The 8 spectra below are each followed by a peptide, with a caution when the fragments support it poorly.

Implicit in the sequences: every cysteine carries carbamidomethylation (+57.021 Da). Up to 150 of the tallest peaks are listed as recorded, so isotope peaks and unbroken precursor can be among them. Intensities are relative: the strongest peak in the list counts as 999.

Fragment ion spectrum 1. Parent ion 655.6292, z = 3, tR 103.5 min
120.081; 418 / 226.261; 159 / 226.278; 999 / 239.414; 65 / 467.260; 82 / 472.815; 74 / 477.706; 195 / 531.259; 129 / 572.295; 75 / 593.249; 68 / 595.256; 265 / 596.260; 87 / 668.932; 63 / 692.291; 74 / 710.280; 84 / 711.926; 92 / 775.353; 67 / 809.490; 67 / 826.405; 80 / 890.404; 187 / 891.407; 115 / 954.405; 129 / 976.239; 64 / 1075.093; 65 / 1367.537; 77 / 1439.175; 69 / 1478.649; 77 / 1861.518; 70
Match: TGETGFLSFAPFDPMGM[Dioxidation]K - 20%; TGETGFLSFAPFDPM[Dioxidation]GMK - 20%
The peaks do not settle the modification site.
What each peak is, assuming the first:
120.08 imm. F
595.26 y5
477.71 y8²⁺
954.41 y8
596.26 y5 13C
710.28 y6
593.25 b6
775.35 b8-H2O

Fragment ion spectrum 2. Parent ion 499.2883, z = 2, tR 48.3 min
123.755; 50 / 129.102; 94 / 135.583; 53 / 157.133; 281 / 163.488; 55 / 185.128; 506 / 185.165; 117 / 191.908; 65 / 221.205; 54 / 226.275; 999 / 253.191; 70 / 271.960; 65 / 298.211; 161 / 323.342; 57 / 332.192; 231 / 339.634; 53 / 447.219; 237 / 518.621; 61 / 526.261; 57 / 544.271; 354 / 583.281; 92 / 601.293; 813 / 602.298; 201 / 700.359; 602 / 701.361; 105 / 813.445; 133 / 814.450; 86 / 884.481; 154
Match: IAIVGPN[Deamidated]GAGK - 99%
Precursor mass error: +1.7 ppm; Share of listed intensity explained: 68%; Residues the ladder does not order: G8-K11
What each peak is:
601.29 y7
700.36 y8
185.13 b2
544.27 y6
157.13 a2
447.22 y5
332.19 y4
602.30 y7 13C
298.21 b3
884.48 y10
813.45 y9
701.36 y8 13C
129.10 y1-H2O
814.45 y9 13C

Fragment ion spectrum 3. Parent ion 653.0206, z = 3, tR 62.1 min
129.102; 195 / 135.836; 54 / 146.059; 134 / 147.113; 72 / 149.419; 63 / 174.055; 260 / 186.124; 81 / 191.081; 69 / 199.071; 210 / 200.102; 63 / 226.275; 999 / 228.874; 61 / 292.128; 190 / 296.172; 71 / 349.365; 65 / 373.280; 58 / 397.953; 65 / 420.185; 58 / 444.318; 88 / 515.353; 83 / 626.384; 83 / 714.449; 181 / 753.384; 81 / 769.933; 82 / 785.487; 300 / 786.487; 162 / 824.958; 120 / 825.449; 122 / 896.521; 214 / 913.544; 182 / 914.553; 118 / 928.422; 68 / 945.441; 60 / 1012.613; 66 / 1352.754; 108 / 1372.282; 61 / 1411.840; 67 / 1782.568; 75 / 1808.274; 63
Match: TW[Trp->Kynurenin]QGKPENVQAAQAALLK - 85%
Precursor mass error: -1.5 ppm; Share of listed intensity explained: 47%; Residues the ladder does not order: T1-W2, G4-K5, P6-N8, A12-Q13
What each peak is:
785.49 y8
896.52 y9-NH3
129.10 y1-H2O
292.13 b2
913.54 y9
714.45 y7
786.49 y8 13C
824.96 y16-NH3²⁺
914.55 y9 13C
1352.75 y13
444.32 y4
515.35 y5
626.38 y6-NH3
147.11 y1
928.42 b8-NH3
1012.61 y10
945.44 b8
420.19 b3
373.28 y3

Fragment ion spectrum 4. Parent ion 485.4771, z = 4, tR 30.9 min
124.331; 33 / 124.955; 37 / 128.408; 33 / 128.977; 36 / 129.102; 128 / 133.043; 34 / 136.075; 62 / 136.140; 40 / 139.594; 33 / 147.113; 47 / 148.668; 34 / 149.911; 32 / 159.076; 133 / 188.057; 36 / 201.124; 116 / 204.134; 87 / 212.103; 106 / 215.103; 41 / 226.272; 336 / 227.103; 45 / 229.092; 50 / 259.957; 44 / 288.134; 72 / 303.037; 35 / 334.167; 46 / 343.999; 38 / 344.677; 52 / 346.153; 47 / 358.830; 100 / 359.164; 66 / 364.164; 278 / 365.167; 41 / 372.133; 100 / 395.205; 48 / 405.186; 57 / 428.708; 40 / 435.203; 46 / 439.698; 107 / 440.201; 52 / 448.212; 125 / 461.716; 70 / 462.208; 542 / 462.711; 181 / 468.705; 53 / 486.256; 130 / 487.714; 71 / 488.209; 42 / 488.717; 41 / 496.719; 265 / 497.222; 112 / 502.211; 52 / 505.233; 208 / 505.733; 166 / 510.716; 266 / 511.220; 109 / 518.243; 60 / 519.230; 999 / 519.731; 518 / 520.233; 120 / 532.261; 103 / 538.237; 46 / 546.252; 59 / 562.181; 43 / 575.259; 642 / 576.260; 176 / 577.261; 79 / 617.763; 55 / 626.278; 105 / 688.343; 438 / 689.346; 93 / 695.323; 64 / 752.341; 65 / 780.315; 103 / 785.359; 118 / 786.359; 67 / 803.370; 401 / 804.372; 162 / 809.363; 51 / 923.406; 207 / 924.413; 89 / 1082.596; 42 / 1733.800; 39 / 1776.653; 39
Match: TGVHHYGGNNVDLGT[Dehydrated]ACGK - 90%
Precursor mass error: -0.5 ppm; Share of listed intensity explained: 70%; Residues the ladder does not order: T1-G2, V3-H4
What each peak is:
519.23 b10²⁺
575.26 y6
462.21 b9²⁺
519.73 b10²⁺ 13C
688.34 y7
803.37 y8
364.16 y3
510.72 b10-NH3²⁺
923.41 b9
462.71 b9²⁺ 13C
576.26 y6 13C
804.37 y8 13C
159.08 b2
129.10 y1-H2O
520.23 b10²⁺ 13C2
785.36 y8-H2O
511.22 b10-NH3²⁺ 13C
212.10 internal-GT[Dehydrated]A
626.28 b12²⁺
532.26 b5
372.13 internal-GT[Dehydrated]AC
689.35 y7 13C
924.41 b9 13C
204.13 y2
577.26 y6 13C2
288.13 y6²⁺
786.36 y8-H2O 13C
752.34 b7
695.32 b6
136.08 imm. Y
518.24 y5
405.19 b8²⁺
617.76 b12-NH3²⁺
344.68 y7²⁺
809.36 b8
229.09 internal-NN
395.21 b4
147.11 y1
346.15 y3-H2O
435.20 y4
365.17 y3 13C
215.10 internal-VD
133.04 imm. C(cam)

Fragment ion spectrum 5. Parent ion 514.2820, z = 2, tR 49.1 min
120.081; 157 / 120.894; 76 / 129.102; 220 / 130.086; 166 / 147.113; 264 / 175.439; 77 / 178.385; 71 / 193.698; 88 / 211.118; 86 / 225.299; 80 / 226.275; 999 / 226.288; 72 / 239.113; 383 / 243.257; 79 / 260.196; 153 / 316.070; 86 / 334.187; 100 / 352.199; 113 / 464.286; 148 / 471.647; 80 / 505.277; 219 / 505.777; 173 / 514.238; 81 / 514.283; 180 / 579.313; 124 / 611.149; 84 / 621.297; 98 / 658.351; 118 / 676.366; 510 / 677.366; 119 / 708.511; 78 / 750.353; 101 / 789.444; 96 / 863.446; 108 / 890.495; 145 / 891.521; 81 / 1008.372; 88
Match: HTLPN[Deamidated]GFLK - 99%
Precursor mass error: -0.4 ppm; Share of listed intensity explained: 62%; Residues the ladder does not order: none
What each peak is:
676.37 y6
239.11 b2
147.11 y1
129.10 y1-H2O
505.28 precursor-H2O²⁺
514.28 precursor²⁺
505.78 precursor-H2O²⁺ 13C
130.09 y1-NH3
120.08 imm. F
260.20 y2
464.29 y4
890.50 y8
579.31 y5
677.37 y6 13C
352.20 b3
863.45 b8-H2O
750.35 b7-H2O
334.19 b3-H2O
621.30 b6
789.44 y7
211.12 a2

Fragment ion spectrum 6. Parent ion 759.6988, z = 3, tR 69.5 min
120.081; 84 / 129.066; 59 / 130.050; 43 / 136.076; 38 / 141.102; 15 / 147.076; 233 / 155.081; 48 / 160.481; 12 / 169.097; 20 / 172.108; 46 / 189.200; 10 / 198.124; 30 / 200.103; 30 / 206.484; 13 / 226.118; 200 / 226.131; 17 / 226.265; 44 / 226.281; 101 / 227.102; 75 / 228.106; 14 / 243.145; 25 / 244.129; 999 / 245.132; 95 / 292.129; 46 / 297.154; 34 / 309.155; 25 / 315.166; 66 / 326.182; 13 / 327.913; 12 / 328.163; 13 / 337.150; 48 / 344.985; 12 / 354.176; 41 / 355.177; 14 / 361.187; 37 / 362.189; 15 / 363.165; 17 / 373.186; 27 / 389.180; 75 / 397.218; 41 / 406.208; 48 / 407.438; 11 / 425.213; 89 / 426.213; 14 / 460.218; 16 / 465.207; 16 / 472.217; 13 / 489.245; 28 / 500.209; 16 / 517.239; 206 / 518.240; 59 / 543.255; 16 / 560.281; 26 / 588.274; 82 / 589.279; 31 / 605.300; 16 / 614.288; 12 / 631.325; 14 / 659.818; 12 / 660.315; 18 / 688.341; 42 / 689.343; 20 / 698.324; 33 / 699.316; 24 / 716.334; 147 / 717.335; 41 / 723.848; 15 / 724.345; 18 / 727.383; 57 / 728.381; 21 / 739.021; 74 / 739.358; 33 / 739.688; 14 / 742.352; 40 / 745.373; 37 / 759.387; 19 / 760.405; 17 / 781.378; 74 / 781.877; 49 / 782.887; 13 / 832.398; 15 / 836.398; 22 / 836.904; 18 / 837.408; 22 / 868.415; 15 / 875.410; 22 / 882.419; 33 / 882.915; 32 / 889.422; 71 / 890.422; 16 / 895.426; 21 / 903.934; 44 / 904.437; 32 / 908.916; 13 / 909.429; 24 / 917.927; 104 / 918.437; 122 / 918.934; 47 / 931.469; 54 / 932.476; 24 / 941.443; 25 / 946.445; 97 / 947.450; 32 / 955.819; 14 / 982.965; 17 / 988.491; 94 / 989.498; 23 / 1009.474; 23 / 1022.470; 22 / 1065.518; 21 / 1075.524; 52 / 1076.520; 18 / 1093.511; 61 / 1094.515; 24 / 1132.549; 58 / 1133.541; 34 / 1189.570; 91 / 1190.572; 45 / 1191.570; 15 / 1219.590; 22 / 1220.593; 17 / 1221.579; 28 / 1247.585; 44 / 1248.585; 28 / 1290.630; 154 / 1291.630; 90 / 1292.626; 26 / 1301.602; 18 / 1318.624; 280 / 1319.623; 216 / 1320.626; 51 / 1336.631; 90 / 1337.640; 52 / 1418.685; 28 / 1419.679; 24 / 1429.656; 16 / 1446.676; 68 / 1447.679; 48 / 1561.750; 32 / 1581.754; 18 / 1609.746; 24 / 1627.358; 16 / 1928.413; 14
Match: AGAPGAYQPQFGGSGGFGR[Methyl]GGAAPQ - 85%
Precursor mass error: +1.0 ppm; Share of listed intensity explained: 71%; Residues the ladder does not order: A1-G2, P9-Q10, G16-F17, G18-R19
What each peak is:
244.13 y2
1318.62 y15-H2O
147.08 y1
1319.62 y15-H2O 13C
517.24 internal-YQPQ
226.12 y2-H2O
716.33 b8
917.93 b20²⁺
946.45 b21²⁺
245.13 y2 13C
988.49 y11
1189.57 y14
1336.63 y15
425.21 b6
120.08 imm. F
588.27 b7
389.18 internal-YQP
227.10 y2-NH3
781.38 y17²⁺
889.42 b19²⁺
1446.68 y16-H2O
315.17 y3
518.24 internal-YQPQ 13C
129.07 b2
1132.55 y13
727.38 y8
931.47 y10
1075.52 y12
1337.64 y15 13C
1320.63 y15-H2O 13C2
781.88 y17²⁺ 13C
1447.68 y16-H2O 13C
155.08 internal-PG
292.13 internal-YQ
172.11 a3
1190.57 y14 13C
130.05 y1-NH3
688.34 a8
354.18 b5
397.22 a6
717.34 b8 13C
136.08 imm. Y
297.15 b4
698.32 b8-H2O
1561.75 y17
589.28 b7 13C
200.10 b3
373.19 internal-PQF
560.28 a7
941.44 b10
909.43 b20-NH3²⁺
932.48 y10 13C
989.50 y11 13C
836.40 y18-H2O²⁺
837.41 y18-H2O²⁺ 13C2
728.38 y8 13C
689.34 a8 13C
169.10 internal-AP
660.32 y15-NH3²⁺
1076.52 y12 13C
724.35 y16-NH3²⁺
836.90 y18-H2O²⁺ 13C
363.17 internal-AYQ
460.22 internal-AYQP
1191.57 y14 13C2
723.85 y16-H2O²⁺
141.10 internal-AP-CO
426.21 b6 13C
355.18 b5 13C
228.11 y2-NH3 13C
326.18 a5
659.82 y15-H2O²⁺
614.29 internal-PGAYQP

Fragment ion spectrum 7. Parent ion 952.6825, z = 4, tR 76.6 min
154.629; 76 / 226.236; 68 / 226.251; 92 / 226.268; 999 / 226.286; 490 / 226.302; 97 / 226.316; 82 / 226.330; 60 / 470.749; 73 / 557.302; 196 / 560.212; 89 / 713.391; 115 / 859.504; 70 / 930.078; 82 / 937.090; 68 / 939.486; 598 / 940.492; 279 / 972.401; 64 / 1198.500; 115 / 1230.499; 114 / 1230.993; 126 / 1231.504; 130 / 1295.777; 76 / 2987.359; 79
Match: MRDVM[Dioxidation]SYGM[Oxidation]VLCASDDAHGTVDPVNVPEGVPVGER - 15%; M[Dioxidation]RDVMSYGM[Oxidation]VLCASDDAHGTVDPVNVPEGVPVGER - 15%; M[Dioxidation]RDVM[Oxidation]SYGMVLCASDDAHGTVDPVNVPEGVPVGER - 5%
The peaks do not settle the modification site.
What each peak is, assuming the first:
939.49 y9
940.49 y9 13C
557.30 y5
1231.50 b22²⁺ 13C2
1230.99 b22²⁺ 13C
713.39 y7
1230.50 b22²⁺
560.21 b9²⁺

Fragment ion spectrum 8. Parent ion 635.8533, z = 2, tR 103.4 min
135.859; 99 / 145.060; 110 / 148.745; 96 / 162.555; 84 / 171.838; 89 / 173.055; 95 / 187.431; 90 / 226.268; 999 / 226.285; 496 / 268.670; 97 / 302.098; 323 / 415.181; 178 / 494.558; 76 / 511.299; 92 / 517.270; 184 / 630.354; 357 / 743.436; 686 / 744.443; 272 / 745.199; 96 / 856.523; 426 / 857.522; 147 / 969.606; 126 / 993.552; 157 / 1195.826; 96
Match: N[Deamidated]GELLLLENVR - 98%
Precursor mass error: -0.6 ppm; Share of listed intensity explained: 53%; Residues the ladder does not order: N1-G2, E8-R11
What each peak is:
743.44 y6
856.52 y7
630.35 y5
302.10 b3
744.44 y6 13C
517.27 y4
415.18 b4
857.52 y7 13C
969.61 y8
145.06 a2
173.06 b2

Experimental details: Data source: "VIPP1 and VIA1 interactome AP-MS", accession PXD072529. Organisms in this study: Synechocystis sp. PCC 6803 and Chlamydomonas reinhardtii. Experimental condition: extract: co-immunoprecipitation eluate, in-gel trypsin digest. The digest was prepared with trypsin. Acquired with HCD fragmentation.